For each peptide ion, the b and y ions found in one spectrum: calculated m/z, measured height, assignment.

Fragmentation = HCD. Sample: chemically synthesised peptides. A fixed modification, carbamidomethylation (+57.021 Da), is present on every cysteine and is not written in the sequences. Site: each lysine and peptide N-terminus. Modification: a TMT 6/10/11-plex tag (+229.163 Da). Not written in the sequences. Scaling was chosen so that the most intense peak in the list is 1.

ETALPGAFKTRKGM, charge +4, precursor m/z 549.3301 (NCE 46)
1. 150.058(0.030) = y1
2. 359.213(0.300) = b1
3. 360.723(0.020) = y4++
4. 460.260(0.720) = b2
5. 485.295(0.020) = y9+++
6. 517.646(0.180) = y10+++
7. 531.298(1.000) = b3
8. 555.341(0.030) = y11+++
9. 564.338(0.080) = y3
10. 589.876(0.020) = y6++
11. 644.382(0.300) = b4
12. 663.410(0.030) = y7++
13. 698.929(0.110) = y8++
14. 720.439(0.020) = y4
15. 727.439(0.090) = y9++
16. 775.966(0.350) = y10++
17. 798.456(0.020) = b6
18. 821.486(0.020) = y5
19. 832.508(0.030) = y11++
20. 868.026(0.020) = y12++

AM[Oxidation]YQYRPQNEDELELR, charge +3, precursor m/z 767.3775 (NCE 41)
1. 175.119(0.840) = y1
2. 288.203(1.000) = y2
3. 301.207(0.370) = b1
4. 417.246(0.040) = y3
5. 448.243(0.110) = b2
6. 530.330(0.200) = y4
7. 611.306(0.050) = b3
8. 621.802(0.020) = y10++
9. 659.372(0.480) = y5
10. 739.365(0.070) = b4
11. 774.399(0.120) = y6
12. 781.384(0.050) = y12++
13. 821.380(0.080) = b11++
14. 845.413(0.040) = y13++
15. 885.901(0.030) = b12++
16. 903.442(0.080) = y7
17. 926.945(0.080) = y14++
18. 1000.463(0.050) = y15++
19. 1017.485(0.130) = y8
20. 1145.543(0.050) = y9
21. 1242.596(0.400) = y10

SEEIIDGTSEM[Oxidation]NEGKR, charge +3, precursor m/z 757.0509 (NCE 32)
1. 175.119(0.286) = y1
2. 295.203(0.571) = y3++
3. 317.202(0.143) = b1
4. 359.724(0.071) = y4++
5. 416.746(0.143) = y5++
6. 446.245(0.286) = b2
7. 490.263(0.214) = y6++
8. 575.287(0.500) = b3
9. 589.398(0.071) = y3
10. 677.335(0.786) = y10++
11. 688.371(0.643) = b4
12. 791.391(0.071) = y12++
13. 801.456(0.357) = b5
14. 847.933(0.071) = y13++
15. 916.482(1.000) = b6
16. 973.504(0.143) = b7
17. 1048.017(0.143) = b15++
18. 1074.552(0.071) = b8
19. 1290.626(0.143) = b10

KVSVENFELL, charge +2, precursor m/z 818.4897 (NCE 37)
1. 132.102(0.030) = y1
2. 245.186(0.050) = y2
3. 501.323(0.420) = b5++
4. 558.345(1.000) = b6++
5. 587.428(0.090) = b1
6. 631.879(0.380) = b7++
7. 686.497(0.040) = b2
8. 696.400(0.450) = b8++
9. 752.942(0.030) = b9++
10. 773.529(0.060) = b3
11. 872.597(0.040) = b4
12. 1001.640(0.050) = b5
13. 1115.682(0.090) = b6
14. 1262.751(0.020) = b7
15. 1391.793(0.020) = b8

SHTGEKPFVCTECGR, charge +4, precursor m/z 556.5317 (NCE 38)
1. 175.119(0.070) = y1
2. 227.634(0.160) = b2++
3. 232.140(0.070) = y2
4. 278.158(0.170) = b3++
5. 306.669(0.150) = b4++
6. 311.634(0.010) = y5++
7. 317.202(0.120) = b1
8. 366.882(0.920) = b6+++
9. 371.190(0.310) = b5++
10. 391.650(0.050) = y6++
11. 392.171(0.310) = y3
12. 399.233(0.350) = b7+++
13. 448.255(0.380) = b8+++
14. 454.261(0.350) = b2
15. 481.278(0.070) = b9+++
16. 521.214(0.260) = y4
17. 549.819(1.000) = b6++
18. 555.309(0.030) = b3
19. 563.244(0.040) = y9++
20. 598.345(0.030) = b7++
21. 612.330(0.030) = b4
22. 622.261(0.440) = y5
23. 671.880(0.230) = b8++
24. 721.414(0.080) = b9++
25. 741.373(0.060) = b5
26. 741.873(0.060) = y10++
27. 782.292(0.550) = y6
28. 806.395(0.020) = y11++
29. 834.905(0.080) = y12++
30. 881.360(0.170) = y7
31. 885.429(0.020) = y13++
32. 1028.429(0.060) = y8
33. 1125.482(0.090) = y9

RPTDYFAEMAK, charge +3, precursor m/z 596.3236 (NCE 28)
1. 224.160(0.010) = y2++
2. 289.680(0.060) = y3++
3. 350.203(0.820) = b4++
4. 354.202(0.020) = y4++
5. 376.276(0.280) = y1
6. 386.271(0.030) = b1
7. 431.735(0.140) = b5++
8. 447.313(0.530) = y2
9. 505.269(0.330) = b6++
10. 540.787(0.410) = b7++
11. 578.353(0.460) = y3
12. 605.309(1.000) = b8++
13. 670.829(0.330) = b9++
14. 699.399(0.040) = b4
15. 706.348(0.170) = b10++
16. 707.396(0.230) = y4
17. 778.433(0.200) = y5
18. 862.462(0.040) = b5
19. 925.501(0.030) = y6
20. 1009.530(0.050) = b6
21. 1080.568(0.040) = b7
22. 1088.565(0.210) = y7
23. 1209.610(0.040) = b8

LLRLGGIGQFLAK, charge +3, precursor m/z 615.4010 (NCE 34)
1. 280.702(0.040) = y3++
2. 306.723(0.130) = b3++
3. 343.254(0.120) = b1
4. 354.236(0.040) = y4++
5. 376.276(0.420) = y1
6. 391.776(0.030) = b5++
7. 420.287(0.040) = b6++
8. 447.313(1.000) = y2
9. 456.338(0.040) = b2
10. 476.829(0.060) = b7++
11. 505.340(0.090) = b8++
12. 560.397(0.590) = y3
13. 569.369(0.560) = b9++
14. 642.903(0.710) = b10++
15. 694.932(0.020) = y11++
16. 699.445(0.420) = b11++
17. 707.465(0.320) = y4
18. 734.964(0.180) = b12++
19. 751.474(0.120) = y12++
20. 835.524(0.120) = y5
21. 952.651(0.030) = b7
22. 1009.672(0.030) = b8

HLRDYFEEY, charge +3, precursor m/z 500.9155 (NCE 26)
1. 182.081(0.250) = y1
2. 376.224(0.060) = b4++
3. 457.756(0.060) = b5++
4. 531.290(0.260) = b6++
5. 595.811(0.730) = b7++
6. 660.333(1.000) = b8++
7. 1190.616(0.010) = b7

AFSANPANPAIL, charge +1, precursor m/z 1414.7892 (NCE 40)
1. 245.186(0.040) = y2
2. 301.207(0.820) = b1
3. 413.276(0.020) = y4
4. 448.276(0.650) = b2
5. 535.308(1.000) = b3
6. 606.345(0.550) = b4
7. 720.388(0.900) = b5
8. 817.441(0.130) = b6
9. 888.478(0.060) = b7
10. 1002.521(0.050) = b8

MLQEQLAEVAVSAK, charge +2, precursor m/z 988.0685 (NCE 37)
1. 361.211(0.900) = b1
2. 376.276(0.710) = y1
3. 447.313(0.430) = y2
4. 474.295(0.650) = b2
5. 534.345(1.000) = y3
6. 602.353(0.630) = b3
7. 633.413(0.430) = y4
8. 704.450(0.630) = y5
9. 731.396(0.700) = b4
10. 803.519(0.390) = y6
11. 859.455(0.930) = b5
12. 932.561(0.320) = y7
13. 972.539(0.580) = b6
14. 1003.599(0.470) = y8
15. 1043.576(0.470) = b7
16. 1116.683(0.240) = y9
17. 1172.618(0.670) = b8
18. 1244.741(0.140) = y10
19. 1271.687(0.390) = b9
20. 1342.724(0.310) = b10
21. 1373.784(0.130) = y11
22. 1441.792(0.150) = b11
23. 1501.842(0.090) = y12
24. 1528.824(0.050) = b12
25. 1599.861(0.010) = b13
26. 1614.926(0.070) = y13

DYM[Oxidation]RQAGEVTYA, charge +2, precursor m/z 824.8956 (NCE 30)
1. 253.118(0.753) = y2
2. 345.197(1.000) = b1
3. 354.166(0.224) = y3
4. 453.234(0.035) = y4
5. 505.750(0.071) = b6++
6. 508.260(0.177) = b2
7. 534.261(0.071) = b7++
8. 598.782(0.765) = b8++
9. 639.298(0.024) = y6
10. 648.316(0.459) = b9++
11. 655.296(0.047) = b3
12. 698.840(0.917) = b10++
13. 780.372(0.506) = b11++
14. 811.397(0.047) = b4
15. 994.495(0.094) = y9
16. 1196.557(0.071) = b8
17. 1295.625(0.035) = b9
18. 1304.594(0.082) = y11
19. 1396.673(0.035) = b10

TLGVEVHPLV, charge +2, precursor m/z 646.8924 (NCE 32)
1. 231.170(0.140) = y2
2. 328.223(0.870) = y3
3. 331.218(0.050) = b1
4. 444.302(0.050) = b2
5. 465.282(0.090) = y4
6. 483.285(0.690) = b7++
7. 501.323(0.040) = b3
8. 531.811(0.170) = b8++
9. 564.350(0.030) = y5
10. 588.353(0.310) = b9++
11. 600.392(0.120) = b4
12. 729.434(0.640) = b5
13. 828.503(1.000) = b6
14. 965.562(0.590) = b7

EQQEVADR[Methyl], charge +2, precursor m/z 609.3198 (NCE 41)
1. 189.135(1.000) = y1
2. 304.162(0.050) = y2
3. 359.213(0.220) = b1
4. 474.267(0.120) = y4
5. 487.271(0.150) = b2
6. 615.330(0.200) = b3
7. 731.368(0.050) = y6
8. 744.373(0.380) = b4
9. 843.441(0.100) = b5
10. 859.427(0.100) = y7
11. 914.478(0.070) = b6
12. 1029.505(0.130) = b7